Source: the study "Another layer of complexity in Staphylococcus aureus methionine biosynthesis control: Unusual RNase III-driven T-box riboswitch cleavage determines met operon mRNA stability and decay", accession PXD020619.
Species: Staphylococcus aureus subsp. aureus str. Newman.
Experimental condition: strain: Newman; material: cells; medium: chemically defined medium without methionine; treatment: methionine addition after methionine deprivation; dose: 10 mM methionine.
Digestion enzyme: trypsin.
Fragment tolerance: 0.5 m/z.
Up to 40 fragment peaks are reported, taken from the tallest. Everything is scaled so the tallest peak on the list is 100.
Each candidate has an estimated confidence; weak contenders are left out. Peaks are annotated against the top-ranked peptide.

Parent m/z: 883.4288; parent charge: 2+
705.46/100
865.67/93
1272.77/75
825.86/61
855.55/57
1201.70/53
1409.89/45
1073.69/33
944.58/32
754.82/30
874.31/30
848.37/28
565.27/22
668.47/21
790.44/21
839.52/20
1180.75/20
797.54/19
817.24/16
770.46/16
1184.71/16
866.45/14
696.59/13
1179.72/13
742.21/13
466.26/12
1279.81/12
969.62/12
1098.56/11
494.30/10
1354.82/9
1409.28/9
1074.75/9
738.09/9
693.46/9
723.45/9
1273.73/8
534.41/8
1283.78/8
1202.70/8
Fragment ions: 466.26 = a5+, 494.30 = b5+, 565.27 = b6+, 668.47 = y6+, 693.46 = b7+, 696.59 = y12-H2O++, 705.46 = y12++, 754.82 = y13++, 790.44 = y14++, 797.54 = y7+, 825.86 = y15++, 944.58 = y8+, 969.62 = b9+, 1073.69 = y9+, 1074.75 = y9+ M+1, 1098.56 = b10+, 1184.71 = y10-NH3+, 1201.70 = y10+, 1202.70 = y10+ M+1, 1272.77 = y11+, 1273.73 = y11+ M+1, 1283.78 = b12+, 1354.82 = b13+, 1409.89 = y12+
Best hit: DAAVHAQEFENAANLR(+10.01), probability 99%
Calculated mass: 1764.8419 Da
Error: +0.7 ppm
Share of listed intensity explained: 64%
Bond coverage: 12 of 15
Neutral mass: 1764.843 Da
Order not fixed by the main ion series: N11-A12, N14-R16